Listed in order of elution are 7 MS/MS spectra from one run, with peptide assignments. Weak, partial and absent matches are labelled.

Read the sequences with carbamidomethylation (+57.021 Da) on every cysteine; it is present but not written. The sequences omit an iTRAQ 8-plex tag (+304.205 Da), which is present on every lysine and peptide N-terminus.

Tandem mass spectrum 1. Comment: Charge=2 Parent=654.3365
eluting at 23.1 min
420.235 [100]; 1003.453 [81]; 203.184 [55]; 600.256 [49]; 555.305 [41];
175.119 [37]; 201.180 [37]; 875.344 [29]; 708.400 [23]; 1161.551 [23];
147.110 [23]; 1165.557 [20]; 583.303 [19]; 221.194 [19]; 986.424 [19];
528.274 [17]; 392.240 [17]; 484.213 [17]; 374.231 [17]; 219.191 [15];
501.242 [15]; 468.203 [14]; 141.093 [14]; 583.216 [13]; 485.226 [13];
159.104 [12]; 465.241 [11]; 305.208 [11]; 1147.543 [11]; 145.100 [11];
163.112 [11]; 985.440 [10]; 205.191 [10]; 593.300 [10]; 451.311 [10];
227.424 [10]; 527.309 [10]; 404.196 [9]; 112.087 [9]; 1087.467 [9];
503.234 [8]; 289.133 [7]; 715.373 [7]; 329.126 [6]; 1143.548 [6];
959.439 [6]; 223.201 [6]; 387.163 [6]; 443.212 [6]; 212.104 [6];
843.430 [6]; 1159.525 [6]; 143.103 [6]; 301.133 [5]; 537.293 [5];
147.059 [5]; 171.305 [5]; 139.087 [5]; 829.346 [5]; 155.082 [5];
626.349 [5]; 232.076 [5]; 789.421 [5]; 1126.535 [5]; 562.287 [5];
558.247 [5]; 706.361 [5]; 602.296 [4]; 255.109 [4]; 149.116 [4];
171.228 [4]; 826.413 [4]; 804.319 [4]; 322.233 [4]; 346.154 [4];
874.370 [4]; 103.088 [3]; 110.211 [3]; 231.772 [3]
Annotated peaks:
175.12,y1 +R
404.20,y3 +ND
501.24,y4 +P
602.30,y5 +T
715.37,y6 +L
843.43,y7 +Q
465.24,b1 +C
593.30,b2 +Q
387.16,y3-NH3
484.21,y4-NH3
826.41,y7-NH3
789.42,b4-H2O
112.09,R-NH3 immonium
Sequences that fit:
#1 CQLTPNDR, probability 90%

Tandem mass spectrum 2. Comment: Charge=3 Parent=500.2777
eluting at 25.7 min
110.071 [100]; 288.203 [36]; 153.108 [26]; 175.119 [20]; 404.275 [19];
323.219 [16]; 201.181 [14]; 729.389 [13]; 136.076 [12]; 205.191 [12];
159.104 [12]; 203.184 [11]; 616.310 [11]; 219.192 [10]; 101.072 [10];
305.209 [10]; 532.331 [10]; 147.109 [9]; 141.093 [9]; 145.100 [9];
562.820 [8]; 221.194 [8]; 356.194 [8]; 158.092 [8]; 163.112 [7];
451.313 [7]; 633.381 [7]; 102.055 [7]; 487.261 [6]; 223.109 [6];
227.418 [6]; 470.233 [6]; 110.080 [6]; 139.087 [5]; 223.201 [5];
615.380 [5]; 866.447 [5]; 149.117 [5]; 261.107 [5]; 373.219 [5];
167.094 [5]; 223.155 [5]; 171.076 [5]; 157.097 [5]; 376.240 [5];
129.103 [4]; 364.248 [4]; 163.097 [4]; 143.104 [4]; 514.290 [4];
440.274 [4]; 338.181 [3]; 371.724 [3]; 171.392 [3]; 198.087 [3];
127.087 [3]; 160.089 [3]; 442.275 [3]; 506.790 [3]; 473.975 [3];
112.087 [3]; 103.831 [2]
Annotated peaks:
175.12,y1 +R
373.22,y3 +PT
487.26,y4 +N
616.31,y5 +E
729.39,y6 +L
866.45,y7 +H
404.28,b1 +V
633.38,b3 +QT
442.28,b5++ +HL
506.79,b6++ +E
158.09,y1-NH3
356.19,y3-NH3
470.23,y4-NH3
615.38,b3-H2O
101.07,Q immonium
102.06,E immonium
110.07,H immonium
112.09,R-NH3 immonium
Sequences that fit:
#1 VQTHLENPTR, probability 99%

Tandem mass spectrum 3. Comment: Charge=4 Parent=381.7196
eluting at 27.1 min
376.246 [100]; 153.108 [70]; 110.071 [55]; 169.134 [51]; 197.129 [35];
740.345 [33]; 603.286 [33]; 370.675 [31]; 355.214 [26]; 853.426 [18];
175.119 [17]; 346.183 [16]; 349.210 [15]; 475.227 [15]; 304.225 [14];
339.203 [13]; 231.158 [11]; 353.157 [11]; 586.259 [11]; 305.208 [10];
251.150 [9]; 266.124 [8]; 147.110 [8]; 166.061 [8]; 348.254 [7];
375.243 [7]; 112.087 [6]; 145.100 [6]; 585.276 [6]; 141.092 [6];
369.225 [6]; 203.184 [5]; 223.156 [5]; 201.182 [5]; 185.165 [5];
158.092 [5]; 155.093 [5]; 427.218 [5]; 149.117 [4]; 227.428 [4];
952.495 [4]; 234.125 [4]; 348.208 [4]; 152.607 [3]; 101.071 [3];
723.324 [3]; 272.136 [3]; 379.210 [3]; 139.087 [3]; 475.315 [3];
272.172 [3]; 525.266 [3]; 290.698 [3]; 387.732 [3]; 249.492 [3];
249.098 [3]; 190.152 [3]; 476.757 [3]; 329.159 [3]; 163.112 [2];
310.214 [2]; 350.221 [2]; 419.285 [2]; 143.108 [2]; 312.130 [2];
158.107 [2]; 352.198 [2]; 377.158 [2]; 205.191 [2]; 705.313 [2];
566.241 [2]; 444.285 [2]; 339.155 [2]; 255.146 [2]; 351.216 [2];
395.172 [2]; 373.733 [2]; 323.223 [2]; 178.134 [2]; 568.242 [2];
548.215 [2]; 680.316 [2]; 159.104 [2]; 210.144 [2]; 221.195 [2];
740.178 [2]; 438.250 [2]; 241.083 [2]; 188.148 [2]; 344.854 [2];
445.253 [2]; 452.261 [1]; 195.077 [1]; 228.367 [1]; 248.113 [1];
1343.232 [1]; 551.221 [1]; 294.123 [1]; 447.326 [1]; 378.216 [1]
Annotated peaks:
175.12,y1 +R
346.18,y3 +GN
475.23,y4 +E
603.29,y5 +Q
740.35,y6 +H
370.68,y6++
853.43,y7 +I
427.22,y7++
952.50,y8 +V
376.25,b1 +A
475.32,b2 +V
158.09,y1-NH3
272.14,y2-NH3
329.16,y3-NH3
585.28,y5-H2O
586.26,y5-NH3
723.32,y6-NH3
348.25,a1
447.33,a2
169.13,int(VP-CO)
197.13,int(VP)
223.16,int(IH-CO)
251.15,int(IH)
266.12,int(HQ)
310.21,int(PVI)
350.22,int(VIH)
379.21,int(IHQ)
101.07,Q immonium
110.07,H immonium
112.09,R-NH3 immonium
Sequences that fit:
#1 AVPVIHQEGNR, probability 99%

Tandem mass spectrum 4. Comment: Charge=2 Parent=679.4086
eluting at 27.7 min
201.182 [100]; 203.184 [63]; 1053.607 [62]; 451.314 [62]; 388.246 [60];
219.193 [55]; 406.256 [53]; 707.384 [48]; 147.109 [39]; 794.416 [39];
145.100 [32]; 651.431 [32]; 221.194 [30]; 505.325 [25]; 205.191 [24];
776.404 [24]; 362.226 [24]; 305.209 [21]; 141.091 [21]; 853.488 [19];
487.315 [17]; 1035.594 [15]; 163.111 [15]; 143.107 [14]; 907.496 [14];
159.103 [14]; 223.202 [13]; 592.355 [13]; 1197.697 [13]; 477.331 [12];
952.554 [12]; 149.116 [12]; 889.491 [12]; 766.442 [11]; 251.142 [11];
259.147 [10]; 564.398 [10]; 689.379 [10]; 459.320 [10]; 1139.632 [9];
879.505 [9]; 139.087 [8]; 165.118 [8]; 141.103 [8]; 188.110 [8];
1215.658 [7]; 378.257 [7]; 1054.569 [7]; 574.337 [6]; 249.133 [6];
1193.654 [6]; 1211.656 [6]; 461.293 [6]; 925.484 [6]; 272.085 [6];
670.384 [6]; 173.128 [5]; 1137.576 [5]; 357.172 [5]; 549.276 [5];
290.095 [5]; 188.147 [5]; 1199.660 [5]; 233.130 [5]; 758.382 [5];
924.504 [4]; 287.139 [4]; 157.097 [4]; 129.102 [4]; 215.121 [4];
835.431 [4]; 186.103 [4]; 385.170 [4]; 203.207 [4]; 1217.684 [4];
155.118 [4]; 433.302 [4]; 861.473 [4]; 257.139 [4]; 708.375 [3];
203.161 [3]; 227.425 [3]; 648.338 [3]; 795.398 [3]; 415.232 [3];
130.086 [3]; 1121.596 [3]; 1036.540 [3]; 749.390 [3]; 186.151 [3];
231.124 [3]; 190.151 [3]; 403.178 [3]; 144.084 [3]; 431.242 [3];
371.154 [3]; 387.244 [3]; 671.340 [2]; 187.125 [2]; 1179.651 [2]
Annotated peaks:
451.31,y1 +K
564.40,y2 +I
651.43,y3 +S
853.49,y5 +SD
952.55,y6 +V
406.26,b1 +T
505.33,b2 +V
592.36,b3 +S
707.38,b4 +D
794.42,b5 +S
907.50,b6 +I
433.30,y1-H2O
487.32,b2-H2O
689.38,b4-H2O
776.40,b5-H2O
889.49,b6-H2O
477.33,a2
879.51,a6
272.09,int(SDS-H2O)
290.10,int(SDS)
403.18,int(SDSI)
305.21,tag ion
Sequences that fit:
#1 TVSDSIK, probability 80%
#2 TVSDSLK, probability 20%

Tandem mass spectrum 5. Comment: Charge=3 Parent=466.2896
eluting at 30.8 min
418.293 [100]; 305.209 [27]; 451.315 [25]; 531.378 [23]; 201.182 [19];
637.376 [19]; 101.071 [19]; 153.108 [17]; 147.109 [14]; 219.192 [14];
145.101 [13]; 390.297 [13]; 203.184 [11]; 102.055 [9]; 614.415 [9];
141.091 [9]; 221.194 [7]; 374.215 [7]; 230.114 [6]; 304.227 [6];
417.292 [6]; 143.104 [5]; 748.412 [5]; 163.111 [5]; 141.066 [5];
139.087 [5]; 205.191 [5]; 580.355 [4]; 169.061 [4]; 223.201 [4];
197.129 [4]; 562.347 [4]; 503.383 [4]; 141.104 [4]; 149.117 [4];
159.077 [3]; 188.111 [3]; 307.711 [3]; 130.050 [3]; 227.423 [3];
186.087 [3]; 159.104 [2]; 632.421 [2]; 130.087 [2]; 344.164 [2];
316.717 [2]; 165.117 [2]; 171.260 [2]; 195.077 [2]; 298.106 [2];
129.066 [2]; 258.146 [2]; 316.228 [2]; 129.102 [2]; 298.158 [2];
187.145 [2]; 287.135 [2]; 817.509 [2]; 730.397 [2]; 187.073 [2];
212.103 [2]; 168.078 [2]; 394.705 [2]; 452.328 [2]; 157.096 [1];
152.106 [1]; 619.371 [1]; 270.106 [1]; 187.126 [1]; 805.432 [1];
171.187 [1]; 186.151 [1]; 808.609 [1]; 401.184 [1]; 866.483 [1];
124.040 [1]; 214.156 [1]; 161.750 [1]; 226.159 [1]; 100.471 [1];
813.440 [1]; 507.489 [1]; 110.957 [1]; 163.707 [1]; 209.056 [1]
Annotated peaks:
451.32,y1 +K
226.16,y1++
580.36,y2 +E
637.38,y3 +G
866.48,y5 +TQ
418.29,b1 +I
531.38,b2 +I
632.42,b3 +T
817.51,b5 +QG
562.35,y2-H2O
619.37,y3-H2O
748.41,y4-NH3
374.22,y4-H2O++
614.42,b3-H2O
390.30,a1
503.38,a2
186.09,int(QG)
101.07,Q immonium
102.06,E immonium
305.21,tag ion
Sequences that fit:
#1 IITQGEK, probability 98%

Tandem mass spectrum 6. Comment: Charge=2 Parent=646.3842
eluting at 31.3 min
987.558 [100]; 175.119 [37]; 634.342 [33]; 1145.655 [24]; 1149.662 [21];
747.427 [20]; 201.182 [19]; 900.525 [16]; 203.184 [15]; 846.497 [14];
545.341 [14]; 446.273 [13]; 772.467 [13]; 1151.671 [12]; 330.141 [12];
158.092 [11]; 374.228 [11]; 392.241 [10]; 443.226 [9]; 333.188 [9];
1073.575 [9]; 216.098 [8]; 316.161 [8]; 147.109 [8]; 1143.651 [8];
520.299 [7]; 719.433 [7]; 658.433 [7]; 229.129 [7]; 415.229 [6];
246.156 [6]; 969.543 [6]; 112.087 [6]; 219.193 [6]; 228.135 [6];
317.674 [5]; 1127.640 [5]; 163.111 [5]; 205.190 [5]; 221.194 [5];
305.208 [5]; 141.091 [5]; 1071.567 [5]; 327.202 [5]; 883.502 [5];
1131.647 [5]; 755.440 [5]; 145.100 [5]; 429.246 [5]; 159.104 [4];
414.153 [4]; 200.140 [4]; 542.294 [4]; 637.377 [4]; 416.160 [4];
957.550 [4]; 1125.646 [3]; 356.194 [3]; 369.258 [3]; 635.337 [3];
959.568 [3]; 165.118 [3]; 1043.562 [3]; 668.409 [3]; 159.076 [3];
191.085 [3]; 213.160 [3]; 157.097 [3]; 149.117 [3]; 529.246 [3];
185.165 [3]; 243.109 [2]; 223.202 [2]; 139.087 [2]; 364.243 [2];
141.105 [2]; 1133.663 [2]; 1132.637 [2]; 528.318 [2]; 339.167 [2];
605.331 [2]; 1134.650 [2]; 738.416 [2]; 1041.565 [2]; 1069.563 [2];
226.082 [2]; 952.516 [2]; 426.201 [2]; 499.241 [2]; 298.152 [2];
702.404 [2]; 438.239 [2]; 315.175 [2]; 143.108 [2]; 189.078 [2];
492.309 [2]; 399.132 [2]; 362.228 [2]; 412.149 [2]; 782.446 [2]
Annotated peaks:
175.12,y1 +R
246.16,y2 +A
333.19,y3 +S
446.27,y4 +L
545.34,y5 +V
658.43,y6 +I
772.47,y7 +N
900.53,y8 +Q
392.24,b1 +S
520.30,b2 +Q
634.34,b3 +N
747.43,b4 +I
846.50,b5 +V
959.57,b6 +L
158.09,y1-NH3
229.13,y2-NH3
315.18,y3-H2O
316.16,y3-NH3
429.25,y4-NH3
528.32,y5-NH3
755.44,y7-NH3
883.50,y8-NH3
364.24,a1
492.31,a2
719.43,a4
637.38,p-H2O++
327.20,int(NIV)
356.19,int(QNI)
112.09,R-NH3 immonium
Sequences that fit:
#1 SQNIVLSAR, probability 99%

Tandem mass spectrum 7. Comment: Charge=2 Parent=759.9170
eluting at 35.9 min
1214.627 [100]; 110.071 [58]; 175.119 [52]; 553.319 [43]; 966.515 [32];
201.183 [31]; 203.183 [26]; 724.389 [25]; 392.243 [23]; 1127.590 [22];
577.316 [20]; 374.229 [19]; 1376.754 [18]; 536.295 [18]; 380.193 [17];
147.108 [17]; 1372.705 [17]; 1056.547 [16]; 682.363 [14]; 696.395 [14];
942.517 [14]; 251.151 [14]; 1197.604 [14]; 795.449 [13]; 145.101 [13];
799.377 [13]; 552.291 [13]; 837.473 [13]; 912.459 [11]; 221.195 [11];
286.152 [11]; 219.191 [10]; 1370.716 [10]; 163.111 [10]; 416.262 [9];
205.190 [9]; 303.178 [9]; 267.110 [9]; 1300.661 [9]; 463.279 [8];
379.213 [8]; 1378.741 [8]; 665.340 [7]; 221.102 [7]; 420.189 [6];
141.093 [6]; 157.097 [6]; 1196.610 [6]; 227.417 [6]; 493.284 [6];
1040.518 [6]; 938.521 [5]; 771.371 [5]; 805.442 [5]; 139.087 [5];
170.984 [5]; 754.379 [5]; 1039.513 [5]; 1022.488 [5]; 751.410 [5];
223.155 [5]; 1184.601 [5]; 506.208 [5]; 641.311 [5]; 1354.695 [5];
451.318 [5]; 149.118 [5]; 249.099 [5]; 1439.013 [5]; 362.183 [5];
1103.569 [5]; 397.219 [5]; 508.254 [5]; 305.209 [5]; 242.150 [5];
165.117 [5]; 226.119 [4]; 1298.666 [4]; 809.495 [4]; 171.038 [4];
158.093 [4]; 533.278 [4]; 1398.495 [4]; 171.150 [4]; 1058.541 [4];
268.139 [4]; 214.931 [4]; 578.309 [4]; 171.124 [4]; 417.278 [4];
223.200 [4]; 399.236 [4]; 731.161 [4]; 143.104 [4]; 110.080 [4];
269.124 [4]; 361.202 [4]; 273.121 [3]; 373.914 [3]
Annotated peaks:
175.12,y1 +R
303.18,y2 +Q
416.26,y3 +L
553.32,y4 +H
682.36,y5 +E
795.45,y6 +I
942.52,y7 +F
1056.55,y8 +N
1127.59,y9 +A
392.24,b1 +S
463.28,b2 +A
577.32,b3 +N
724.39,b4 +F
837.47,b5 +I
966.52,b6 +E
1103.57,b7 +H
552.29,b7++
158.09,y1-NH3
286.15,y2-NH3
399.24,y3-NH3
536.30,y4-NH3
665.34,y5-NH3
1039.51,y8-NH3
696.40,a4
938.52,a6
751.41,p-NH3++
223.16,int(HL-CO)
242.15,int(LQ)
249.10,int(EH-H2O)
251.15,int(HL)
267.11,int(EH)
362.18,int(IEH-H2O)
380.19,int(IEH)
110.07,H immonium
305.21,tag ion
1040.52,y8-NH3 iso1
Sequences that fit:
#1 SANFIEHLQR, probability 99%

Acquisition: The biological source of the sample is Capra hircus. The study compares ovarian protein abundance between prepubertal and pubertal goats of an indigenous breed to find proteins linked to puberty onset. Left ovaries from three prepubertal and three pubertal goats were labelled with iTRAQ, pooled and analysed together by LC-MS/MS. Experimental condition: strain: Anhui white goat; material: ovary; itraq mix: prepubertal and pubertal ovaries. The digesting enzyme was trypsin. Measured on Q Exactive HF.